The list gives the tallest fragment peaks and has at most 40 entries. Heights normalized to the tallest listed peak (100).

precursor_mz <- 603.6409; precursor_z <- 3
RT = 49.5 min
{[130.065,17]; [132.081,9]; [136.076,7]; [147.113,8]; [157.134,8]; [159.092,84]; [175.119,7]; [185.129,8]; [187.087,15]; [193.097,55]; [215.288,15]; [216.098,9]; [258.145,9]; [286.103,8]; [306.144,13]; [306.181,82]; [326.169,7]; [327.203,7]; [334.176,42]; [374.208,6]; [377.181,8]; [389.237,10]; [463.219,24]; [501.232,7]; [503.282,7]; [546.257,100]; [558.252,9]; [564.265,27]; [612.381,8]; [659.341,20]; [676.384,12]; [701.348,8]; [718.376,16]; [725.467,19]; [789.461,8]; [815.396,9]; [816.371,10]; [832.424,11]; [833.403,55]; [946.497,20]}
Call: (cam)-YLETLWLDNTNLEK - leaning, 75%; or other - doubtful, 25%
Precursor neutral mass: 1807.901 Da
Fragment assignments:
  136.076 immonium Y
  147.113 y1
  159.092 immonium W
  193.097 a1
  216.098 NT internal
  258.145 y2-H2O
  306.181 a2
  334.176 b2
  389.237 y3
  463.219 b3
  503.282 y4
  546.257 b4-H2O
  564.265 b4
  659.341 b5-H2O
  701.348 y6-NH3
  718.376 y6
  815.396 y7-H2O
  816.371 y7-NH3
  833.403 y7
  946.497 y8

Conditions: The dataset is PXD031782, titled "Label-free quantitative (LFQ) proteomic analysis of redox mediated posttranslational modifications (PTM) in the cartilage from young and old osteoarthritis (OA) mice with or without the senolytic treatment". The sample is from Mus musculus. The sample: strain: C57BL/6; material: knee joint cartilage; health: osteoarthritis (anterior cruciate ligament transection). Digest: trypsin. For these measurements the instrument was Q Exactive HF.